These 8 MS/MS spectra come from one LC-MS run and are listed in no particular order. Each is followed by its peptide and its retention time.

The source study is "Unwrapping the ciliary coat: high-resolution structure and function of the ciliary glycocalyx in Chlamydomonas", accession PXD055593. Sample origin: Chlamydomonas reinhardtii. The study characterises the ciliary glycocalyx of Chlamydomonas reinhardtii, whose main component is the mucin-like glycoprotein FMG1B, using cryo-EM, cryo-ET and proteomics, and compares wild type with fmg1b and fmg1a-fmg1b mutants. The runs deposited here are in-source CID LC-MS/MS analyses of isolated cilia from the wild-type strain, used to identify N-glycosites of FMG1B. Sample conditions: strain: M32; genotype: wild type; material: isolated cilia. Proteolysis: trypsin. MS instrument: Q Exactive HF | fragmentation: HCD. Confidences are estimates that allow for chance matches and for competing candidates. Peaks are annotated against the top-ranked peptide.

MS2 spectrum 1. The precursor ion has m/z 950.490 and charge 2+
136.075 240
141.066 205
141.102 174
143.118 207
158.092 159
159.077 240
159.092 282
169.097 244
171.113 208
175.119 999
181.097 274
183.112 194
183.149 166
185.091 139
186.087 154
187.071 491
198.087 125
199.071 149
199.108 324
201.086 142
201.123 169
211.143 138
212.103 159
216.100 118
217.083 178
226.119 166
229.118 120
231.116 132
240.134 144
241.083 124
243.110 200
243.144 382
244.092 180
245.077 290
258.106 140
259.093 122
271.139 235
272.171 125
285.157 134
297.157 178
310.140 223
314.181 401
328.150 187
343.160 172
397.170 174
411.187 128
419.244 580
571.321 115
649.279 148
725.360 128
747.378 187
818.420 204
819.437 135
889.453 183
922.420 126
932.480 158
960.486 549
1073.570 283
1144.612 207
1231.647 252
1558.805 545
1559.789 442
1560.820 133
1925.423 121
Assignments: y1 (175.12), y3 (419.24), y10 (960.49), y16 (1558.81), a4 (243.14), y11 (1073.57), y13 (1231.65), b4 (271.14), internal-PTE-H2O (310.14), y12 (1144.61), y8 (818.42), internal-PTE (328.15), y7 (747.38), y9 (889.45), y1-NH3 (158.09), internal-AAD (258.11), internal-GGVA (285.16)
First choice: GGGVAPTESALAAAAAADMLR (99%)
tR = 157.0 min

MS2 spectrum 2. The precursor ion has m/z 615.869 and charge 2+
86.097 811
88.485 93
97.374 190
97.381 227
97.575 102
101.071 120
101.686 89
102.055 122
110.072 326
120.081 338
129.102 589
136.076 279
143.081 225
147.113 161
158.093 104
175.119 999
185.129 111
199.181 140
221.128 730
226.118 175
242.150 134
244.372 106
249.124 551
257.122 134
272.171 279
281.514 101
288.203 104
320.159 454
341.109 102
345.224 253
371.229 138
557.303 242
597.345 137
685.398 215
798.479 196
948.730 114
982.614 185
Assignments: y1 (175.12), imm. L/I (86.10), a2 (221.13), b2 (249.12), b3 (320.16), imm. F (120.08), y3 (345.22), y5 (557.30), y6 (685.40), y7 (798.48), y9 (982.61), internal-AL (185.13), y1-NH3 (158.09)
First choice: TFALIKPDAVR (99%)
tR = 100.2 min

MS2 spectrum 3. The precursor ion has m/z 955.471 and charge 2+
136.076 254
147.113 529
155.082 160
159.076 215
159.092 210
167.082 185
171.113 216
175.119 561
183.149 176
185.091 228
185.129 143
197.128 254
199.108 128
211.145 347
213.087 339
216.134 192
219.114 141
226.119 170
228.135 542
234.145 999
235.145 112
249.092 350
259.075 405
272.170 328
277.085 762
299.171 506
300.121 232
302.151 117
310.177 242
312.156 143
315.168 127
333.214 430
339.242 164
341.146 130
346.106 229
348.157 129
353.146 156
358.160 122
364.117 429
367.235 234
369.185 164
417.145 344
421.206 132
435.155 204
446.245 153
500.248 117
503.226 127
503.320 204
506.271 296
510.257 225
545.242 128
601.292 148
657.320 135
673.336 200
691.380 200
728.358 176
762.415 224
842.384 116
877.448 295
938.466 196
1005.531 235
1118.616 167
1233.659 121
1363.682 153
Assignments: y2 (234.15), b2 (277.09), y1 (147.11), y3 (333.21), b3 (364.12), b2-H2O (259.08), a2 (249.09), b4-H2O (417.15), b2-CH4SO (213.09), y9 (877.45), y10 (1005.53), b3-CH4SO (300.12), b3-H2O (346.11), y8 (762.42), internal-GL (171.11), internal-SA (159.08), b4 (435.16), y5 (503.32), y7 (691.38), y13-NH3^2 (673.34), y2-H2O (216.13), y11 (1118.62), internal-AL (185.13), internal-KDA (315.17), internal-LED (358.16), y12 (1233.66), internal-MGL (302.15)
First choice: M(+15.99)ESALEDLKDAGMGLVSK (99%)
tR = 134.8 min

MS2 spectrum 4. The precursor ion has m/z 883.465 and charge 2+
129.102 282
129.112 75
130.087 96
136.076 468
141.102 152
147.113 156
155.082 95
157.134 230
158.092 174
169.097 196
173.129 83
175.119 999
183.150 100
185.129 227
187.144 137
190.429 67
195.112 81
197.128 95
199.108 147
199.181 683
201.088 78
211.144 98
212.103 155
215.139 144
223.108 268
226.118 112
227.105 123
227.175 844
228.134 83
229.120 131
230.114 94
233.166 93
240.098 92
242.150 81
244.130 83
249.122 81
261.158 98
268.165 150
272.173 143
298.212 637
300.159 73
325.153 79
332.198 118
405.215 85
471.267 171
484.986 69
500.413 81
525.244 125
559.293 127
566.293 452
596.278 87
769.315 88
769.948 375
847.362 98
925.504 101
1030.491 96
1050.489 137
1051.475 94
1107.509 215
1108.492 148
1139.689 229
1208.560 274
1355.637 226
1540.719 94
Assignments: y1 (175.12), b2 (227.18), a2 (199.18), b3 (298.21), imm. Y (136.08), y4 (566.29), y11 (1208.56), internal-IA-CO (157.13), internal-IA (185.13), y12 (1355.64), y10 (1107.51), y1-NH3 (158.09), internal-PN (212.10), y9 (1050.49), internal-DL (229.12), internal-ALF (332.20), internal-LF (261.16), internal-GP (155.08), internal-LF-CO (233.17), y11-NH3^2 (596.28), internal-FT (249.12)
First choice: LIALFTGPNSADLYDR (99%)
tR = 147.4 min

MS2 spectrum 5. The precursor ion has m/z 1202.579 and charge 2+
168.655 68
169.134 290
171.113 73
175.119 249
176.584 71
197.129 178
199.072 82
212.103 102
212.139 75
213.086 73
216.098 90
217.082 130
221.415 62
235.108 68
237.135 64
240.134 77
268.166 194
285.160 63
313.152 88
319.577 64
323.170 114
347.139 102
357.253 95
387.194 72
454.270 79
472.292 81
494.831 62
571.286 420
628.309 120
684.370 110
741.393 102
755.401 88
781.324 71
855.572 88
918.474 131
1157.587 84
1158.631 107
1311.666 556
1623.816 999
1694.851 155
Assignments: y16 (1623.82), y13 (1311.67), y5 (571.29), y1 (175.12), y17 (1694.85), y8 (918.47), b2 (217.08), internal-PGPA (323.17), y6 (684.37), internal-PN (212.10), internal-TNM (347.14), internal-TN (216.10), internal-PNT (313.15), y7 (755.40), y11 (1157.59), b2-H2O (199.07), internal-PAA (240.13), internal-PD (213.09), y3 (387.19), b7 (781.32), internal-AY (235.11)
First choice: TDFTNMAPNTPGPAAYALPSPDR (99%)
tR = 130.4 min

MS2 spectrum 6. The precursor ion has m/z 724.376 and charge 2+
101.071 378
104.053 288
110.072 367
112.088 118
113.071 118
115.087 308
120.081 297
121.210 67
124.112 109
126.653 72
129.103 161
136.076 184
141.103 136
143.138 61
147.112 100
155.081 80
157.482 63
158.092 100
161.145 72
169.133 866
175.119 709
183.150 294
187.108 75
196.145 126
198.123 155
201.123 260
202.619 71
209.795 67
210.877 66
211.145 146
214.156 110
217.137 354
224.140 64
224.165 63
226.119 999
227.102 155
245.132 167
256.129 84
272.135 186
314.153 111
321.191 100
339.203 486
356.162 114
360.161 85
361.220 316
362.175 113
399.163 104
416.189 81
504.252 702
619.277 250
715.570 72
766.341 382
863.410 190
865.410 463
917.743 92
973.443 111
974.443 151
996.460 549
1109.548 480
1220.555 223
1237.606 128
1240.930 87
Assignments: internal-PQ (226.12), y1 (175.12), y5 (504.25), y9 (996.46), b3 (339.20), y10 (1109.55), y8 (865.41), y7 (766.34), imm. Q (101.07), internal-LM-CO (217.14), imm. F (120.08), a2 (183.15), imm. M (104.05), y6 (619.28), y11-NH3 (1220.56), y2-NH3 (272.14), internal-LM (245.13), internal-PQ-CO (198.12), b2 (211.15), y11 (1237.61), imm. R-NH3 (112.09), b3-H2O (321.19), y1-NH3 (158.09), y4-NH3 (416.19)
First choice: LPQLMVFDASGNR (99%)
tR = 136.6 min

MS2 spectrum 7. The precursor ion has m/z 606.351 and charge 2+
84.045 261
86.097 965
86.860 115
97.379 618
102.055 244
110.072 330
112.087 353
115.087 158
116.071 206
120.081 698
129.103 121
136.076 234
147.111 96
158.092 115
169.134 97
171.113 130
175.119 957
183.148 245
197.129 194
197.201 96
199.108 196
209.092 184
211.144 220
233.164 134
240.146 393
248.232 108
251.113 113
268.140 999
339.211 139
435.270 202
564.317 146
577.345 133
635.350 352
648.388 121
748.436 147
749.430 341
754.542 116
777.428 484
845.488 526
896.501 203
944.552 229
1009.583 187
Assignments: b2 (268.14), imm. L/I (86.10), y1 (175.12), imm. F (120.08), y7 (845.49), b7 (777.43), a2 (240.15), imm. R-NH3 (112.09), y5 (635.35), a7 (749.43), a1 (84.05), internal-PL-CO (183.15), imm. E (102.06), y8 (944.55), internal-PL (211.14), y3 (435.27), internal-VP (197.13), y6 (748.44), y4 (564.32), a3 (339.21), b5 (577.35), b6 (648.39), y1-NH3 (158.09), b2-NH3 (251.11), internal-VP-CO (169.13)
First choice: (-17.03)-QRVPLAEFLR (99%)
tR = 148.6 min

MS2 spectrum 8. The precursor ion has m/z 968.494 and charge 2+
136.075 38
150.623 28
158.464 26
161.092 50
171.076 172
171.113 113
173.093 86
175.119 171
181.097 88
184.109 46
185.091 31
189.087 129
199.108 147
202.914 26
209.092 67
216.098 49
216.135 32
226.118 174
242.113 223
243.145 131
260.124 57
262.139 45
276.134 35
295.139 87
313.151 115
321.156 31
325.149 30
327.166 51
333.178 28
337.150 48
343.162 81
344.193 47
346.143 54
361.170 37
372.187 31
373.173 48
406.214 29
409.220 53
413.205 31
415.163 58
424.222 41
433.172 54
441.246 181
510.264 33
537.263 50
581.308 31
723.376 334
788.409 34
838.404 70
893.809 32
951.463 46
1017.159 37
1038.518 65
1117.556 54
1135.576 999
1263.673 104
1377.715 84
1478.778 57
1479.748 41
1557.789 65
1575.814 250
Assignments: y11 (1135.58), y7 (723.38), y15 (1575.81), b3-H2O (242.11), internal-PTNK (441.25), b2-H2O (171.08), y1 (175.12), internal-TP (199.11), internal-NK (243.15), b2 (189.09), internal-PTN (313.15), internal-TP-CO (171.11), y12 (1263.67), internal-TP-H2O (181.10), internal-PTN-H2O (295.14), internal-AT (173.09), y13 (1377.72), b4-H2O (343.16), y8 (838.40), y10 (1038.52), y15-H2O (1557.79), b3 (260.12), y14 (1478.78), y11-H2O (1117.56), y3 (409.22), a2 (161.09), internal-TN (216.10), internal-TNK (344.19), imm. Y (136.08), b4 (361.17), y15^2 (788.41), y4 (510.26), y5 (581.31), internal-PSLD (413.21), y2-NH3 (321.16), internal-PS (185.09), a4 (333.18)
First choice: TSATPTNKPSLDAAATAYR (99%)
tR = 74.0 min